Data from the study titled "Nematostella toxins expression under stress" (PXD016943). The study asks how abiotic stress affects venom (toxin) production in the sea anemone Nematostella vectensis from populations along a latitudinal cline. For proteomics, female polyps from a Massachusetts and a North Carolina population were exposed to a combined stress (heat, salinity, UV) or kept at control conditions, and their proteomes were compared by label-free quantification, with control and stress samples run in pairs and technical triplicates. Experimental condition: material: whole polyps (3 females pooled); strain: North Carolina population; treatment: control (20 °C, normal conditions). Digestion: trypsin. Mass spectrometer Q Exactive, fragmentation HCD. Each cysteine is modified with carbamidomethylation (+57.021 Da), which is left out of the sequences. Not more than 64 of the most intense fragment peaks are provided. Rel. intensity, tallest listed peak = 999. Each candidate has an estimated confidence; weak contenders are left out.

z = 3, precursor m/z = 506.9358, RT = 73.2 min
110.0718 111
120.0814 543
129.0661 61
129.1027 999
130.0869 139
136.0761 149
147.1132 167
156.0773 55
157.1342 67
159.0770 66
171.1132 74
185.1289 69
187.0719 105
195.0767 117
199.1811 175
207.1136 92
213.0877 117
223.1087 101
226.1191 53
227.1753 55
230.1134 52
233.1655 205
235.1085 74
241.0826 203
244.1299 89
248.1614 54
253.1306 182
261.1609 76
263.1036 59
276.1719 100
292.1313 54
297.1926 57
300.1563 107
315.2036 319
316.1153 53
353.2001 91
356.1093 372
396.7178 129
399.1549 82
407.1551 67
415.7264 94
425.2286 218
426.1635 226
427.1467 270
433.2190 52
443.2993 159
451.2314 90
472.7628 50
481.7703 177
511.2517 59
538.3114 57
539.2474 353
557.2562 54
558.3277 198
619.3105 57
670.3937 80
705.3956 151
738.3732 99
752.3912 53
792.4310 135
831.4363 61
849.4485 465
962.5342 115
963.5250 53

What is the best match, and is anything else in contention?
QEDALLGSFDKPAK
Match confidence: almost certain

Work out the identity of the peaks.
y1-H2O	129.1027
imm(F)	120.0814
y8	849.4485
b3-NH3	356.1093
b5-H2O	539.2474
y3	315.2036
b4-NH3	427.1467
b4-H2O	426.1635
y8²⁺	425.2286
b2-NH3	241.0826
y5	558.3277
y9²⁺	481.7703
internal-LL-CO	199.1811
y1	147.1132
y4	443.2993
y6	705.3956
y1-NH3	130.0869
y7	792.4310
y7²⁺	396.7178
y9	962.5342
internal-DAL	300.1563
internal-DA	187.0719
internal-SF-CO	207.1136
y6²⁺	353.2001
internal-DK	244.1299
internal-SF	235.1085
internal-LG	171.1132
internal-AL	185.1289
internal-AL-CO	157.1342
internal-GSFD	407.1551
internal-DA-CO	159.0770
y8-H2O	831.4363
internal-FD	263.1036
y3-H2O	297.1926
y10²⁺	538.3114
internal-LL	227.1753
internal-GSF	292.1313
b5	557.2562
internal-EDA	316.1153
a2	230.1134
y9-H2O²⁺	472.7628

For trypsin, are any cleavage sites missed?
No, none.

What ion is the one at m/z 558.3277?
The signal at m/z 558.3277 corresponds to y5, namely the last 5 residues (DKPAK), charge 1+.

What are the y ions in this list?
y1, y3, y4, y5, y6, y7, y8, y9 and y10.